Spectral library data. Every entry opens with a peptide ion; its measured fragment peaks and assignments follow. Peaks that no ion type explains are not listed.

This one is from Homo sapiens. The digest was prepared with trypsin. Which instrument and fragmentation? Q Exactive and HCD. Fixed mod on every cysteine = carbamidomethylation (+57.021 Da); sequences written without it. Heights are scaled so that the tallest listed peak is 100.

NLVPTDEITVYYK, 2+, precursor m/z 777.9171
129.104 / 92 (y1-H2O)
130.088 / 12 (y1-NH3)
136.077 / 46 (imm. Y)
147.115 / 31 (y1)
200.142 / 79 (a2)
228.137 / 100 (b2)
292.171 / 11 (y2-H2O)
327.206 / 60 (b3)
473.244 / 14 (y3)
614.818 / 25 (y10^2)
673.362 / 12 (y5)
1131.570 / 16 (y9)
1228.620 / 82 (y10)
P(correct): 0.99

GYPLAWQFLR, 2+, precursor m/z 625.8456
101.072 / 5 (imm. Q)
120.082 / 46 (imm. F)
136.077 / 24 (imm. Y)
159.093 / 4 (imm. W)
175.121 / 17 (y1)
183.151 / 73 (internal-PL-CO)
193.099 / 45 (a2)
211.147 / 42 (internal-PL)
221.093 / 8 (b2)
282.184 / 19 (internal-PLA)
318.150 / 7 (b3)
435.274 / 11 (y3)
474.273 / 5 (a5)
502.268 / 6 (b5)
515.799 / 38 (y8^2)
546.311 / 4 (y4-NH3)
563.330 / 15 (y4)
749.418 / 48 (y5)
820.454 / 100 (y6)
933.537 / 35 (y7)
1030.603 / 40 (y8)
P(correct): 0.99

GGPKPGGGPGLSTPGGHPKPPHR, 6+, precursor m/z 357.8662
155.083 / 11 (internal-GP)
175.120 / 29 (y1)
212.108 / 16 (b3)
226.158 / 62 (internal-PK)
252.113 / 14 (internal-GGH)
253.647 / 34 (y4^2)
366.221 / 11 (y6^2)
409.237 / 27 (y3)
491.776 / 24 (y9^2)
494.277 / 16 (b6)
506.289 / 100 (y4)
540.306 / 41 (y10^2)
551.294 / 18 (b7)
608.326 / 61 (b8)
609.319 / 14 (b15^2)
731.439 / 35 (y6)
762.398 / 19 (b10)
P(correct): 0.99

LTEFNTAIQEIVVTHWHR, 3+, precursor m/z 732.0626
175.120 / 87 (y1)
187.147 / 59 (a2)
197.132 / 71 (b2-H2O)
215.142 / 69 (b2)
312.180 / 19 (y2)
326.171 / 31 (b3-H2O)
344.190 / 20 (b3)
498.255 / 38 (y3)
644.338 / 19 (y10-NH3^2)
709.389 / 24 (y11^2)
736.370 / 49 (y5)
744.910 / 29 (y12^2)
745.415 / 29 (y12^2 iso1)
760.368 / 21 (b7-NH3)
795.437 / 26 (y13^2)
835.444 / 59 (y6)
852.461 / 36 (y14^2)
917.497 / 38 (y7-NH3)
925.988 / 50 (y15^2)
934.514 / 100 (y7)
990.508 / 35 (y16^2)
1047.576 / 65 (y8)
1304.692 / 68 (y10)
1417.784 / 21 (y11)
P(correct): 0.99